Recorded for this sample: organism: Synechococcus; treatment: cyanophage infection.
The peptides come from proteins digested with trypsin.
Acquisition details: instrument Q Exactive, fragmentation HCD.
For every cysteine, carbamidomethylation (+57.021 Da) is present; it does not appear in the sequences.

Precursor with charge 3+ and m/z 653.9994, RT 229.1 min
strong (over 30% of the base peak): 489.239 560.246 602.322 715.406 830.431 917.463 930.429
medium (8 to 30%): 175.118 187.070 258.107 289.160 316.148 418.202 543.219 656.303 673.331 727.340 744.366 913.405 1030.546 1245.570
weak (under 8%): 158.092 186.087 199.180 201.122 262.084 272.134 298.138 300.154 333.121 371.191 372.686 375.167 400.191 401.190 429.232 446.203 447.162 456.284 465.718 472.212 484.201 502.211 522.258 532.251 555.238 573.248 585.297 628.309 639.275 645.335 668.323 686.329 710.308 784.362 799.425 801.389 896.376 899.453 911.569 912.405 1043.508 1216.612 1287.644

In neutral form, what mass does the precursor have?
By the relation M = (m/z − 1.00728) × 3, M is 1958.976 Da.

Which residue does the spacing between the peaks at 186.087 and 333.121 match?
The two peaks differ by 147.034; this matches methionine (M) with oxidation, residue mass 147.035.

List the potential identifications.
NAM(+15.99)NLLAGELSDLLAENR (0.99)

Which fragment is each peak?
489.239 y4 | 602.322 y5 | 917.463 y8 | 830.431 y7 | 715.406 y6 | 930.429 b9 | 560.246 b5 | 418.202 y3 | 289.160 y2 | 673.331 b6 | 727.340 b7-NH3 | 913.405 b9-NH3 | 1030.546 y9 | 744.366 b7 | 187.070 int. GE | 656.303 b6-NH3 | 1245.570 b12 | 316.148 int. LSD | 258.107 int. AGE | 543.219 b5-NH3 | 175.118 y1 | 801.389 b8 | 784.362 b8-NH3 | 201.122 int. LS | 272.134 y2-NH3 | 333.121 b3 | 447.162 b4 | 298.138 int. LSD-H2O | 472.212 y4-NH3 | 899.453 y8-H2O | 371.191 int. LAGE | 1043.508 b10 | 1216.612 y11 | 300.154 int. GEL | 158.092 a2 | 1287.644 y12 | 532.251 a5 | 186.087 b2 | 262.084 int. M(+15.99)N | 375.167 int. M(+15.99)NL | 429.232 int. LSDL | 585.297 y5-NH3 | 446.203 int. AM(+15.99)NL | 645.335 a6 | 400.191 y3-H2O

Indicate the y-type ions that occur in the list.
y1, y2, y3, y4, y5, y6, y7, y8, y9, y11 and y12.